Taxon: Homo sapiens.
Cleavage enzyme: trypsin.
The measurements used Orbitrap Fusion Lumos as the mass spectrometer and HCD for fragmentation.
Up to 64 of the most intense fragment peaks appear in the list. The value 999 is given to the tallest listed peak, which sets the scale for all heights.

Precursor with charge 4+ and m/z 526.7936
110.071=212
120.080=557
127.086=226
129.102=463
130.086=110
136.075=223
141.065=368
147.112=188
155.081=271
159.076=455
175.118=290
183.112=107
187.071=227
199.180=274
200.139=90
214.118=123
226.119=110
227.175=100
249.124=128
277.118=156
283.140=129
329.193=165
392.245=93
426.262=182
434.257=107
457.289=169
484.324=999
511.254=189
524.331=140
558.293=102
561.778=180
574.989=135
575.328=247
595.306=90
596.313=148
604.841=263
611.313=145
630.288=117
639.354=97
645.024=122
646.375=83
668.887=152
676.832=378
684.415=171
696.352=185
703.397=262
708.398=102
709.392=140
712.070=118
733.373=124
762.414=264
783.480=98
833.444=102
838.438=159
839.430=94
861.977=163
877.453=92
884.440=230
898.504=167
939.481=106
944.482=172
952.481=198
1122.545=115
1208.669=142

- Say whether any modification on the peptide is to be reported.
  No modification to report.

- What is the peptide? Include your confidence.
  - GPQVSGELKGPGVDVNLKGPR, 0.99

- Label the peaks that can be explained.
  a2	127.086
b2	155.081
y1	175.118
b3	283.140
y3	329.193
y7^2	392.245
y4	457.289
y17^3	574.989
y17^3 M+1	575.328
y12^2	604.841
y13^2	668.887
y6	684.415
y7	783.480
y17^2	861.977
y8	898.504
y12	1208.669

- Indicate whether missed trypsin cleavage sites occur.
  Cleavage did not occur after K9 and K18; the total is 2.

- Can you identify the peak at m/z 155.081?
  The peak at m/z 155.081 is the ion b2, which here means the first 2 residues (GP), charge 1+.

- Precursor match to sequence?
  The m/z should be 526.7932 in theory, so the error is +0.8 ppm.

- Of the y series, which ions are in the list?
  y1, y3, y4, y6, y7, y8, y12, y13 and y17.